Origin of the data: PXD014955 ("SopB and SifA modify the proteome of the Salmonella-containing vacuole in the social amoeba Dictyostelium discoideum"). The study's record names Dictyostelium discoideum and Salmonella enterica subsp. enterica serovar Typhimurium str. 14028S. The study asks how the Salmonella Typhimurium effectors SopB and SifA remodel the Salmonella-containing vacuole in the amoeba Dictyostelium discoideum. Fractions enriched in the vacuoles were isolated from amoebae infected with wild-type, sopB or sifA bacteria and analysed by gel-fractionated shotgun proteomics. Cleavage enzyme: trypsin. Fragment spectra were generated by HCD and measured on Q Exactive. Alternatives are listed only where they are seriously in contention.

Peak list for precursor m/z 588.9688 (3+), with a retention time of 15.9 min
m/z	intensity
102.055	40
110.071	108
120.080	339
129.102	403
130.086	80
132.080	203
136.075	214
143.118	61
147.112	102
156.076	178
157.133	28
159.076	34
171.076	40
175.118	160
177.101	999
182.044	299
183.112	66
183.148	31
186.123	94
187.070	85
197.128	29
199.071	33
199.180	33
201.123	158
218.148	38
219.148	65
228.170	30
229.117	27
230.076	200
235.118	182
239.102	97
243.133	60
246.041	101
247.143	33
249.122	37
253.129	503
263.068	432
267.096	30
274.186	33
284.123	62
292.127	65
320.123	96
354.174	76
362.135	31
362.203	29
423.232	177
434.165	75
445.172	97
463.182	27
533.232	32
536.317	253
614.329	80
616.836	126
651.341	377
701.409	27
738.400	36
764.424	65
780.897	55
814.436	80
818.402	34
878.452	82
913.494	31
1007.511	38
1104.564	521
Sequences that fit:
1) (cam)-FDNVKPENIDIFTR - probable, 85%
2) something else - outside chance, 15%
Modified residues: carbamidomethylation on the N-terminus
Molecular formula: C79H121N21O25
Calculated monoisotopic mass: 1763.8842 Da
Backbone bonds with an ion: 11 of 13
Organism: Dictyostelium discoideum
Residues the ladder does not order: E7-N8, F12-T13
Peak annotations: [(102.055, "E immonium"), (120.080, "F immonium"), (175.118, "y1"), (177.101, "a1"), (201.123, "internal-ID-CO"), (228.170, "internal-VK"), (229.117, "internal-ID"), (230.076, "internal-DN"), (249.122, "internal-FT"), (292.127, "a2"), (320.123, "b2"), (362.203, "internal-IFT"), (423.232, "y3"), (434.165, "b3"), (533.232, "b4"), (536.317, "y4"), (616.836, "y10++"), (651.341, "y5"), (764.424, "y6"), (780.897, "y13++"), (1007.511, "y8"), (1104.564, "y9")]